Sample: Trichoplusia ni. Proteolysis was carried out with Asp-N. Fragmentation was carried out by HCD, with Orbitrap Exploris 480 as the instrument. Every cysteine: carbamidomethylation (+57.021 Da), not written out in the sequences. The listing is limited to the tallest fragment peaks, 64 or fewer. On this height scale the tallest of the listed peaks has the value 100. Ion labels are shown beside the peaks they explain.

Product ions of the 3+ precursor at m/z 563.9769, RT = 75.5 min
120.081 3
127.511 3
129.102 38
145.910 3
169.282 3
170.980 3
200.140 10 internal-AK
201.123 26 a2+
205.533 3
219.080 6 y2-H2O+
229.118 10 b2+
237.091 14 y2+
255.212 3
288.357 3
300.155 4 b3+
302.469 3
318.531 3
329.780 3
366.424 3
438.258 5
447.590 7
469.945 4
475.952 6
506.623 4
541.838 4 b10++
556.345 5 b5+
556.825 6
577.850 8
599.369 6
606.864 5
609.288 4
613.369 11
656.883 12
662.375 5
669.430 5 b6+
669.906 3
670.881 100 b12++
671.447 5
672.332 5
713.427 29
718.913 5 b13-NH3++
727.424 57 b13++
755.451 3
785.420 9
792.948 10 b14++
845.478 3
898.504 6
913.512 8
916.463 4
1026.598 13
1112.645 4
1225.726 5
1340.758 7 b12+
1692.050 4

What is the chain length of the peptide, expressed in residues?
Residues: 15.

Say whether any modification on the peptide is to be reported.
No modification to report.

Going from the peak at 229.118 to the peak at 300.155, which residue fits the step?
The spacing of 71.037 matches alanine (A), whose residue mass is 71.037.

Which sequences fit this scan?
DIAKKIGTRVEEIMS (prob. 99%)